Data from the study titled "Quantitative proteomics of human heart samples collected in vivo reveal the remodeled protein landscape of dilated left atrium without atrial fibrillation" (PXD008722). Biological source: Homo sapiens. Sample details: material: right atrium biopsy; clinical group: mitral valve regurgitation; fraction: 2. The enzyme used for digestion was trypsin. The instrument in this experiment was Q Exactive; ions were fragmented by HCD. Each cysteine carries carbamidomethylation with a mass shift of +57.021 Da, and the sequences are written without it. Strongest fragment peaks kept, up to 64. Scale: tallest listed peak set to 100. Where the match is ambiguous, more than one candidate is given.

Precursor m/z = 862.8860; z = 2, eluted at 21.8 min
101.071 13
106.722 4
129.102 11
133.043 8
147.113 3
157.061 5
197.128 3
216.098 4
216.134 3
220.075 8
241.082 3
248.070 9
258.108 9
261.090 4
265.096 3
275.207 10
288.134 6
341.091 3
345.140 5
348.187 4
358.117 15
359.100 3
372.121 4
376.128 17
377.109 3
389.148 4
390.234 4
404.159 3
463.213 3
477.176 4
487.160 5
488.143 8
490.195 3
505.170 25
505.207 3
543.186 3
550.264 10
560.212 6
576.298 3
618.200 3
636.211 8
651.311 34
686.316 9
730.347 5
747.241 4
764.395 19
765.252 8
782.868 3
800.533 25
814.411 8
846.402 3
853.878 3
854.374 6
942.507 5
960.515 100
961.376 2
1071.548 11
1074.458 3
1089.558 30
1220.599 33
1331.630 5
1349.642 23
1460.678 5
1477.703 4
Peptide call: CSQEMEPVITCDKK (very strong)
Modified residues: only the fixed ones
Molecular formula: C69H117N19O26S3
Theoretical neutral mass: 1723.7579 Da
Bonds covered: 12 of 13
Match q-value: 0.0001
Protein match: Epsilon-sarcoglycan (SGCE, O43556)
Position in protein: 248-261
Annotated peaks: imm(Q) (101.071), y1-H2O (129.102), a1 (133.043), y1 (147.113), internal PV (197.128), internal SQ (216.098), a2 (220.075), b2 (248.070), internal QE (258.108), internal EM (261.090), y2 (275.207), internal SQE (345.140), b3-H2O (358.117), b3-NH3 (359.100), b3 (376.128), internal TCD (377.109), internal QEM (389.148), y3 (390.234), internal CDK (404.159), a4 (477.176), b4-H2O (487.160), b4-NH3 (488.143), internal ITCD (490.195), b4 (505.170), internal TCDK (505.207), y4 (550.264), b5-H2O (618.200), b5 (636.211), y5 (651.311), internal PVITCD (686.316), y12-H2O^2 (730.347), b6-H2O (747.241), y6 (764.395), b6 (765.252), y13^2 (782.868), precursor-H2O^2 (853.878), precursor-NH3^2 (854.374), y8-H2O (942.507), y8 (960.515), b8 (961.376), y9-H2O (1071.548), b9 (1074.458), y9 (1089.558), y10 (1220.599), y11-H2O (1331.630), y11 (1349.642), y12-NH3 (1460.678), y12 (1477.703)